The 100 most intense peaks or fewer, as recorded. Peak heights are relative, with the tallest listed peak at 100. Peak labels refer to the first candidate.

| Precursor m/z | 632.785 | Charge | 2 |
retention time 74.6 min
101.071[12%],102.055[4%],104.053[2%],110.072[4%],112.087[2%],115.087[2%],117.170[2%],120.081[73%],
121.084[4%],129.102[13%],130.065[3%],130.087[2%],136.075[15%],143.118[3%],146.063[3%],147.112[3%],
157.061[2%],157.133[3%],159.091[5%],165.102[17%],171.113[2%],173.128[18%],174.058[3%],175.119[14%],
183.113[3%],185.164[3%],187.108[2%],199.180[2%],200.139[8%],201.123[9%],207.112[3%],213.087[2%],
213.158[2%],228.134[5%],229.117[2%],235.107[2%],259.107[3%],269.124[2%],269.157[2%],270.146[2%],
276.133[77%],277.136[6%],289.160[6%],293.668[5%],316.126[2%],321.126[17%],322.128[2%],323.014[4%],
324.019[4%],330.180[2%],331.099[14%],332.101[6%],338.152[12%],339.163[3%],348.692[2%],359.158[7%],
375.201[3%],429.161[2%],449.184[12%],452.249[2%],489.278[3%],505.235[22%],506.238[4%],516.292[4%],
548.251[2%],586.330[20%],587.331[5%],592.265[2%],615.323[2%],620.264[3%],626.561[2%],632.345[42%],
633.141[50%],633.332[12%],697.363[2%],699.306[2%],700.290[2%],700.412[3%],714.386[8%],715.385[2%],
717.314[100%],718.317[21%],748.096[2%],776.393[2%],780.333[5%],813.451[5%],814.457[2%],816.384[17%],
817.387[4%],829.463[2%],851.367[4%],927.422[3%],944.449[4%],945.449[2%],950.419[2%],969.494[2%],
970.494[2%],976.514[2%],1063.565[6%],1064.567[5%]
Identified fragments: 175.119 -> y1 +R; 289.160 -> y3 +GG; 505.235 -> y5 +SE; 620.264 -> y6 +D; 717.314 -> y7 +P; 359.158 -> y7^2; 816.384 -> y8 +V; 944.449 -> y9 +Q; 174.058 -> b1 +(+42.01)-M; 321.126 -> b2 +F; 449.184 -> b3 +Q; 548.251 -> b4 +V; 699.306 -> y7-H2O; 700.290 -> y7-NH3; 927.422 -> y9-NH3; 146.063 -> a1; 200.139 -> QV-CO internal; 213.087 -> PD internal; 228.134 -> QV internal; 276.133 -> FQ internal; 375.201 -> FQV internal; 429.161 -> PDSE internal; 101.071 -> imm(Q); 102.055 -> imm(E); 104.053 -> imm(M); 112.087 -> imm(R-NH3); 120.081 -> imm(F); 121.084 -> imm(F) 13C; 277.136 -> FQ internal 13C; 322.128 -> b2 13C; 506.238 -> y5 13C; 718.317 -> y7 13C; 817.387 -> y8 13C; 945.449 -> y9 13C
Match: (+42.01)-MFQVPDSEGGR
Confidence: 0.99
Theoretical neutral mass: 1263.5554 Da
Protein: Jupiter microtubule associated homolog 2 (JPT2, Q9H910)
Protein's organism: Homo sapiens

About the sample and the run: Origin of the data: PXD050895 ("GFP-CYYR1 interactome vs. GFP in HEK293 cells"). The biological material was derived from Homo sapiens. Sample details: strain: HEK293; material: cell lysate; extract: GFP-Trap affinity pull-down. Protease used: trypsin. Setup: Q Exactive HF-X, HCD.